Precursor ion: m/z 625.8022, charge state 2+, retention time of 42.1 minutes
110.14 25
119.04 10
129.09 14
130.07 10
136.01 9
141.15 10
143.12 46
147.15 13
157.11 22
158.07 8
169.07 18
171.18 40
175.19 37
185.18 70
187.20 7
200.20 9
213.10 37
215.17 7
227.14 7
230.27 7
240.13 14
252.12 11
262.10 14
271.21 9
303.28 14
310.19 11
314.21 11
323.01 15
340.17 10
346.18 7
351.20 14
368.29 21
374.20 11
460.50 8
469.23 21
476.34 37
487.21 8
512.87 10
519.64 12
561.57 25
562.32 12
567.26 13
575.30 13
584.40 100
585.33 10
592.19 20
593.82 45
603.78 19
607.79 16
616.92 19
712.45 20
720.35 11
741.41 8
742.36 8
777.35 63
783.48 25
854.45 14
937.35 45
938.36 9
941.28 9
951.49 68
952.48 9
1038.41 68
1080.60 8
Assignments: {"157.11": "y(1)-H2O", "175.19": "y(1)", "185.18": "a(2)", "213.10": "b(2)", "303.28": "y(2)", "314.21": "b(3)", "374.20": "y(3)", "469.23": "y(7)++", "519.64": "y(8)++", "592.19": "y(4)", "616.92": "precursor-H2O++", "720.35": "y(5)", "777.35": "y(6)", "937.35": "y(7)", "938.36": "y(7) isotope", "1038.41": "y(8)"}
Likeliest peptide: VLTC(cam)GQW(diox)AQR
Match probability: 0.90
Molecular formula: C52H83N17O17S
Monoisotopic mass: 1249.5874 Da
Explained intensity: 36%
Bonds covered: 8 of 9
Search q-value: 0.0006

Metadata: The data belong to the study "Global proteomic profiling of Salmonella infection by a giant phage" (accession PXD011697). The analysed material came from Salmonella phage SPN3US. Conditions of this sample: material: cells; medium: M9CA medium with glucose. The peptides result from digestion with trypsin. What were the spectra measured on? Orbitrap Fusion Lumos. MS2 resolution: low (0.5 m/z tolerance).